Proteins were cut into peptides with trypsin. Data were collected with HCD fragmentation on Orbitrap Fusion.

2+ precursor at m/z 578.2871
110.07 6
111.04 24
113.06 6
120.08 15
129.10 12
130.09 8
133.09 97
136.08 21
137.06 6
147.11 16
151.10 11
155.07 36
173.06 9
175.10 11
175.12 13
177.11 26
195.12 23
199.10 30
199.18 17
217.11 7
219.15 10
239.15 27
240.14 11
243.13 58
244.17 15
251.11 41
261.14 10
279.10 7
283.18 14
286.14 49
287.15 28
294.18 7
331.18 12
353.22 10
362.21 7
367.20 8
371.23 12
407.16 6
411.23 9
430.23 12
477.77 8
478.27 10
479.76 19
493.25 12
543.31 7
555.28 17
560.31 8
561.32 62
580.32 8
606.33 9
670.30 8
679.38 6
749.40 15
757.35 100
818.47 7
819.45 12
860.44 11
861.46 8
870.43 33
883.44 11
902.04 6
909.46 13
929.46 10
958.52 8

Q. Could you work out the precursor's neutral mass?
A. With 1.00728 as the proton mass, (m/z − 1.00728) × 2 = 1154.560 Da.

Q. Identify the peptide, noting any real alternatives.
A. GDLISDSSSFK
Estimated confidence: confident

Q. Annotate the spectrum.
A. y1+ 147.11 | y2+ 294.18 | y5+ 555.28 | y7+ 757.35 | y8+ 870.43 | b2+ 173.06 | b3+ 286.14 | y1-H2O+ 129.10 | y1-NH3+ 130.09 | immonium F 120.08